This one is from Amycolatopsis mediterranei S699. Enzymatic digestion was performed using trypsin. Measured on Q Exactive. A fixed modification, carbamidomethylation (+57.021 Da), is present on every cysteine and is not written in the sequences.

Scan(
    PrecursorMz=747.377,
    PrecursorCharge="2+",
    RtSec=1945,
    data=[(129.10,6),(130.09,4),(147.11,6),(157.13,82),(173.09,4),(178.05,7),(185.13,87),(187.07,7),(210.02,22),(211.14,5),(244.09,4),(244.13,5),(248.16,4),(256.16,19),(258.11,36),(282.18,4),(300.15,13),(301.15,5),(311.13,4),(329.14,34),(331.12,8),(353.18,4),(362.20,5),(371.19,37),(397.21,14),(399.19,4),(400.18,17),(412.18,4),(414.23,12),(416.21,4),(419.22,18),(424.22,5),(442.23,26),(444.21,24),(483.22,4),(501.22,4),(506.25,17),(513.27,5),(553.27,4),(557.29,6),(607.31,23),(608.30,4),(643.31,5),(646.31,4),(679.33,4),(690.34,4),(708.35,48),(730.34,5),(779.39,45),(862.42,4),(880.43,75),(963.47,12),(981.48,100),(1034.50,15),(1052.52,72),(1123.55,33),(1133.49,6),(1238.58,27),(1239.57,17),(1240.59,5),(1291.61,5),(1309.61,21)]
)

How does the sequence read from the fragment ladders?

At charge 2+, a precursor m/z of 747.377 gives a neutral mass of 1492.739 Da.

We read the y series from the C-terminus, starting from water plus a proton (19.018):
y1 147.11: +128.09 = K
y ion 362.20: +215.09 = perhaps N + T, or Q + S (order unknown)
y ion 419.22: +57.02 = G
y ion 506.25: +87.03 = S
y ion 607.31: +101.06 = T
y ion 708.35: +101.04 = T
y ion 779.39: +71.04 = A
y ion 880.43: +101.04 = T
y ion 981.48: +101.05 = T
y ion 1052.52: +71.04 = A
y ion 1123.55: +71.03 = A
y ion 1238.58: +115.03 = D
y ion 1309.61: +71.03 = A
Gap from the last y ion to MH+: 184.14 = perhaps A + L/I (order unknown)

b ions read from the N-terminal end; the starting point is a proton (1.007):
b2 185.13: +184.12 = perhaps A + L/I (order unknown)
b3 256.16: +71.03 = A
b4 371.19: +115.03 = D
b5 442.23: +71.04 = A
b6 513.27: +71.04 = A

Combined: [184.12 Da]ADAATTATTSG[215.09 Da]K. These steps give only the mass of each gap.

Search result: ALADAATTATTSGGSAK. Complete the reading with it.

The gap of 184.12 is AL, calculated 184.121.
The gap of 215.09 is GSA, calculated 215.091.
The whole peptide comes to 1492.737 Da, against 1492.739 measured.

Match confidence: 99%
Ions assigned: 129.10 y1-H2O; 130.09 y1-NH3; 147.11 y1; 157.13 a2; 173.09 int. AT; 185.13 b2; 187.07 int. AD; 244.13 int. AAT; 256.16 b3; 258.11 int. ADA; 300.15 int. LAD; 329.14 int. ADAA; 353.18 b4-H2O; 362.20 y4; 371.19 b4; 414.23 a5; 419.22 y5; 424.22 b5-H2O; 442.23 b5; 506.25 y6; 513.27 b6; 553.27 y13-H2O++; 607.31 y7; 646.31 y15-H2O++; 690.34 y8-H2O; 708.35 y8; 779.39 y9; 862.42 y10-H2O; 880.43 y10; 963.47 y11-H2O; 981.48 y11; 1034.50 y12-H2O; 1052.52 y12; 1123.55 y13; 1238.58 y14; 1291.61 y15-H2O; 1309.61 y15